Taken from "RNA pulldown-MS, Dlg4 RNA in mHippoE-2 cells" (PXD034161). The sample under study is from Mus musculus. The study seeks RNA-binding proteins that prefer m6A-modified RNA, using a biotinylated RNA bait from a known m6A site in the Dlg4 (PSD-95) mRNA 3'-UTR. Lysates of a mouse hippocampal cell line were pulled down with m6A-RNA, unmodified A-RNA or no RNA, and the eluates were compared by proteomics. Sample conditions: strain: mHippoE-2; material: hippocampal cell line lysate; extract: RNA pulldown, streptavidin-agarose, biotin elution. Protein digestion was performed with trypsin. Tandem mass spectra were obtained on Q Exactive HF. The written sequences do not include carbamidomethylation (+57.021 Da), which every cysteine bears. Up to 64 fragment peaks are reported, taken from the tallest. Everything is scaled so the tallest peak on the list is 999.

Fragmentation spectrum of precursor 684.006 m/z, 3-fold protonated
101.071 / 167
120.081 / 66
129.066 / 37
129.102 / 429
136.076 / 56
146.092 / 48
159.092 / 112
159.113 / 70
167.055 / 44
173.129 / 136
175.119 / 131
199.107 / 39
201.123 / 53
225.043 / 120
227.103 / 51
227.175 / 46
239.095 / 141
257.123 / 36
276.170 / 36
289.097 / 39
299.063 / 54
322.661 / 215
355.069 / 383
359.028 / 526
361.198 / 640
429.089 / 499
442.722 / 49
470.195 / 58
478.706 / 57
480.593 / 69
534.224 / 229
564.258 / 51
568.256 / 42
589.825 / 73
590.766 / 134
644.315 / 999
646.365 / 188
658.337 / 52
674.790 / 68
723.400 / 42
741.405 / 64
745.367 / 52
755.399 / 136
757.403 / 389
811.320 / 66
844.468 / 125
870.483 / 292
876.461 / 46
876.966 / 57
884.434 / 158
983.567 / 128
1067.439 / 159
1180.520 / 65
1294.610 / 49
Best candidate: KFCQSCQQLLLPADWR
P(correct): 99%
Modifications: only the fixed ones
Elemental formula: C90H140N26O25S2
Calculated mass: 2048.9924 Da
Matched intensity: 50%
Cleavages seen: 10 of 15
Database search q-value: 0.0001
From protein: rRNA N(6)-adenosine-methyltransferase ZCCHC4 (Zcchc4, Q8BKW4)
Observed mass: 2048.996 Da
Residues the ladder does not order: K1-F2, C3-Q4, S5-C6, P12-D14
Peak labels: 101.07 is Q immonium | 120.08 is F immonium | 159.09 is W immonium | 175.12 is y1 | 227.18 is int(LL) | 257.12 is int(QQ) | 276.17 is b2 | 289.10 is int(CQ) | 322.66 is y5++ | 361.20 is y2 | 470.20 is b7++ | 534.22 is b8++ | 564.26 is b4 | 590.77 is b9++ | 644.32 is y5 | 757.40 is y6 | 811.32 is b6 | 870.48 is y7 | 983.57 is y8 | 1067.44 is b8 | 1180.52 is b9